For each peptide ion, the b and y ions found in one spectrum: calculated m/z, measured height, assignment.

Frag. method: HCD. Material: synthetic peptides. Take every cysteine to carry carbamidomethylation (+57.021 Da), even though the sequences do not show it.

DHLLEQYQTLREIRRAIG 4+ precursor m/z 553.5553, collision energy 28
189.12 ... 1 y2+
253.09 ... 41 b2+
343.23 ... 39 y6++
366.18 ... 16 b3+
479.26 ... 4 b4+
492.62 ... 1 y12+++
535.31 ... 12 y13+++
547.29 ... 1 b13+++
578.32 ... 17 y14+++
608.30 ... 4 b5+
616.01 ... 58 y15+++
653.71 ... 100 y16+++
699.40 ... 1 y17+++
736.36 ... 4 b6+
763.88 ... 14 b12++
802.46 ... 2 y13++
866.98 ... 1 y14++
899.43 ... 1 b7+

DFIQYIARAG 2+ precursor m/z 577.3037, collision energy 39
147.08 ... 3 y2+
263.10 ... 70 b2+
303.18 ... 14 y3+
374.21 ... 41 y4+
376.19 ... 12 b3+
487.30 ... 48 y5+
650.36 ... 100 y6+
667.31 ... 2 b5+
778.42 ... 95 y7+
891.50 ... 23 y8+

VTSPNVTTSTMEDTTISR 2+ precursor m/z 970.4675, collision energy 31
175.12 ... 8 y1+
201.12 ... 4 b2+
262.15 ... 12 y2+
375.24 ... 5 y3+
476.28 ... 6 y4+
499.25 ... 10 b5+
577.33 ... 26 y5+
598.32 ... 7 b6+
692.36 ... 12 y6+
699.37 ... 2 b7+
821.40 ... 15 y7+
826.89 ... 12 y15++
870.41 ... 1 y16++
952.44 ... 20 y8+
1053.49 ... 25 y9+
1140.52 ... 39 y10+
1241.57 ... 54 y11+
1342.62 ... 100 y12+
1441.68 ... 19 y13+
1555.73 ... 8 y14+
1652.78 ... 8 y15+
1739.81 ... 3 y16+

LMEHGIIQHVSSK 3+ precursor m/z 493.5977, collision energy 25
147.11 ... 9 y1+
234.14 ... 4 y2+
245.13 ... 23 b2+
279.16 ... 12 y5++
321.18 ... 23 y3+
341.17 ... 2 b6++
343.19 ... 3 y6++
374.17 ... 5 b3+
397.72 ... 2 b7++
399.73 ... 13 y7++
420.25 ... 21 y4+
456.27 ... 2 y8++
461.74 ... 4 b8++
484.78 ... 30 y9++
511.23 ... 8 b4+
530.27 ... 25 b9++
553.31 ... 71 y10++
557.30 ... 37 y5+
568.25 ... 9 b5+
579.81 ... 14 b10++
617.83 ... 100 y11++
623.32 ... 8 b11++
666.84 ... 7 b12++
681.34 ... 17 b6+
683.35 ... 73 y12++
685.36 ... 16 y6+
794.42 ... 14 b7+
798.45 ... 13 y7+
911.53 ... 2 y8+
922.48 ... 13 b8+
968.55 ... 13 y9+

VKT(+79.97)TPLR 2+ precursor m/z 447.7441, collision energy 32
175.12 ... 56 y1+
228.17 ... 70 b2+
288.20 ... 26 y2+
385.26 ... 59 y3+
398.21 ... 55 y6++
486.30 ... 100 y4+
667.32 ... 8 y5+

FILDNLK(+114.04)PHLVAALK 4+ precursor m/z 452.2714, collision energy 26
147.11 ... 5 y1+
260.20 ... 2 y2+
261.16 ... 20 b2+
307.72 ... 2 y6++
331.23 ... 2 y3+
364.23 ... 2 y9+++
374.24 ... 2 b3+
376.24 ... 11 y7++
401.92 ... 5 y10+++
402.27 ... 9 y4+
424.77 ... 100 y8++
439.94 ... 5 y11+++
489.27 ... 5 b4+
501.34 ... 10 y5+
515.98 ... 51 y13+++
545.84 ... 36 y9++
553.67 ... 8 y14+++
553.99 ... 7 b14+++
602.38 ... 15 y10++
614.42 ... 12 y6+
659.40 ... 25 y11++
716.92 ... 43 y12++
751.48 ... 4 y7+
773.46 ... 7 y13++
773.94 ... 6 b13++
848.54 ... 15 y8+